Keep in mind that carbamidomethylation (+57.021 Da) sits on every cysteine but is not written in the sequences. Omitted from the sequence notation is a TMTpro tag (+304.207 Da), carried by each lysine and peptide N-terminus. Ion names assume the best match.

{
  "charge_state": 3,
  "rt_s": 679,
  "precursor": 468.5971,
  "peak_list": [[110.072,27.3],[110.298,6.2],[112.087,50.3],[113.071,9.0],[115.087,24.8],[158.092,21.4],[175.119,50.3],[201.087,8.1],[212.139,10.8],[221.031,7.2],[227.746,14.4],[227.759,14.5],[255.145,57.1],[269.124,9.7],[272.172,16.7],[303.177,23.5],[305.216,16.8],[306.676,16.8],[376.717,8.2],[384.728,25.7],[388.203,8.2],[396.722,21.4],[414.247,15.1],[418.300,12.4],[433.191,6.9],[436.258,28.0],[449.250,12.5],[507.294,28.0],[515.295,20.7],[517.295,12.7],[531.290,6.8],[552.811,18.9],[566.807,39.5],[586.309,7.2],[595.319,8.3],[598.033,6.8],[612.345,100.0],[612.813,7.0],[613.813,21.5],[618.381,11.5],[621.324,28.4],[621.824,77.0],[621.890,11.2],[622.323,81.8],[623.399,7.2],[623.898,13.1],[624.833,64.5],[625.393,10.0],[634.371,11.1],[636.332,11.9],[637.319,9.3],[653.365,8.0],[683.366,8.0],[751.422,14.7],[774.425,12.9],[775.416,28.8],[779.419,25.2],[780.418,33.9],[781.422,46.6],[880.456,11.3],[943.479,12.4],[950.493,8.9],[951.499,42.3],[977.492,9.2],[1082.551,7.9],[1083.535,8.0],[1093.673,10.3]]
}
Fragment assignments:
| m/z | ion |
|---|---|
| 175.119 | y1 |
| 272.172 | y2 |
| 414.247 | y4 |
| 515.295 | y5 |
| 612.345 | y6 |
| 306.676 | y6^2 |
| 384.728 | y7^2 |
| 449.250 | y8^2 |
| 436.258 | b1 |
| 507.294 | b2 |
| 636.332 | b3 |
| 396.722 | b4^2 |
| 531.290 | b7^2 |
| 566.807 | b8^2 |
| 158.092 | y1-NH3 |
| 255.145 | y2-NH3 |
| 595.319 | y6-NH3 |
| 751.422 | y7-NH3 |
| 880.456 | y8-NH3 |
| 951.499 | y9-NH3 |
| 774.425 | b4-H2O |
| 775.416 | b4-NH3 |
| 201.087 | internal-AE |
| 112.087 | imm. R-NH3 |
| 305.216 | intact tag |
Peptide: MAERPTAAPR (secure, 99%)
Calculated monoisotopic mass: 1402.7676 Da
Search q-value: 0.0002
Protein: Anillin (ANLN, Q9NQW6)
Protein positions: 23-32
Taxon: Homo sapiens
Observed mass: 1402.769 Da
Order not fixed by the main ion series: none

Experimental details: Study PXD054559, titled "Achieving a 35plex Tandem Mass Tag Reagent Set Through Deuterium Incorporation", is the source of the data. Sample organism: Homo sapiens. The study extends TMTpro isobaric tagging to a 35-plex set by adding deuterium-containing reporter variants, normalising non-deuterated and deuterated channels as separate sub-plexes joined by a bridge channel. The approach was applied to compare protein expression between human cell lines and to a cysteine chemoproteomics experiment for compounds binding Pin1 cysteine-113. Sample conditions: material: cells. Cleaved with trypsin. Fragment ions were generated by HCD.